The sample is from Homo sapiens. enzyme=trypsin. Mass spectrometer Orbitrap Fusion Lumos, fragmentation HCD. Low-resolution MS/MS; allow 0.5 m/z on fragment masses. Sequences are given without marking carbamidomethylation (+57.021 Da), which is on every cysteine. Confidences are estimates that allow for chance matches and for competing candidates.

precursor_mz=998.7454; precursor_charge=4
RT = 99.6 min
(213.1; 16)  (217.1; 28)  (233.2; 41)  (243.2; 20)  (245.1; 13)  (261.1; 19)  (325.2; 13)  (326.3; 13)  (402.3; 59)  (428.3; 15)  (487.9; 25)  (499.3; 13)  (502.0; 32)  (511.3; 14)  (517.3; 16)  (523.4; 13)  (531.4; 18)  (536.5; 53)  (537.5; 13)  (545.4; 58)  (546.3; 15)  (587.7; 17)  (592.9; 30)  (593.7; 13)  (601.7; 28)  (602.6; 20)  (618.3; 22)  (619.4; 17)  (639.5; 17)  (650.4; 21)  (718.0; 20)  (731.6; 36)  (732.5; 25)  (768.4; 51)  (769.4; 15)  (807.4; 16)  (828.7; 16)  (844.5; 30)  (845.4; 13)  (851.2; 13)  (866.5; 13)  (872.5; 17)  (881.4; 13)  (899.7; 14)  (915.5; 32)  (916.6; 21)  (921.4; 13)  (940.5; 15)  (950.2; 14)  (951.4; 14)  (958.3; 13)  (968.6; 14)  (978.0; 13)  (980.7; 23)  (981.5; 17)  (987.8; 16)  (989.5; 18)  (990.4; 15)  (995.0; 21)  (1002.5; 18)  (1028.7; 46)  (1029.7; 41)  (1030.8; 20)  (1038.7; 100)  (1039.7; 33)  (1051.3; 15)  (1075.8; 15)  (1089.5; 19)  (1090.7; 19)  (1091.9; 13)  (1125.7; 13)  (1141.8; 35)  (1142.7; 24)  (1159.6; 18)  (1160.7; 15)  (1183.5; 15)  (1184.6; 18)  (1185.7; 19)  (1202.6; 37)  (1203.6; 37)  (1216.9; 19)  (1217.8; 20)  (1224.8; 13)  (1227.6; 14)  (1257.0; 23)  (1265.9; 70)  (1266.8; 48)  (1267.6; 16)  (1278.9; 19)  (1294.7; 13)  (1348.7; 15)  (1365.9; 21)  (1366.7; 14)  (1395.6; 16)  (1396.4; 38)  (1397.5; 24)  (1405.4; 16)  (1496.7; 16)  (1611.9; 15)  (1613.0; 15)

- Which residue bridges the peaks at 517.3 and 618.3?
  Measured gap 101.0 versus residue mass 101.0: a match to threonine (T).

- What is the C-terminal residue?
  Lysine, written K.

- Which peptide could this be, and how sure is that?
  MLEHQEPHSLPYPDLETYTVDMSHILALITDGPTK [99%]

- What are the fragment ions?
  y(19)²⁺ = 1038.7; y(23)²⁺ = 1265.9; y(4) = 402.3; b(9)²⁺ = 545.4; b(6) = 768.4; y(10) = 1028.7; b(10) = 1202.6; y(7) = 731.6; y(11) = 1141.8; y(9) = 915.5; b(8)²⁺ = 502.0; y(8) = 844.5; a(2) = 217.1; y(11) isotope = 1142.7; y(6) = 618.3; b(11)²⁺ = 650.4; y(9) isotope = 916.6; y(13) = 1365.9; b(9) = 1089.5; y(12) = 1278.9; b(8) = 1002.5; y(21)²⁺ or b(30)³⁺ = 1159.6; b(10)-H2O = 1184.6; y(5) = 517.3; b(6) isotope = 769.4; y(15) = 1611.9; y(13) isotope = 1366.7; b(4) = 511.3; y(8) isotope = 845.4; y(5)-H2O = 499.3; b(2) = 245.1

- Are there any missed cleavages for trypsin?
  No missed sites.

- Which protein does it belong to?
  AMP deaminase 3 (AMPD3, Q01432), residues 237 to 271.

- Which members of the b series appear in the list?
  b2, b4, b6, b8, b9, b10 and b11.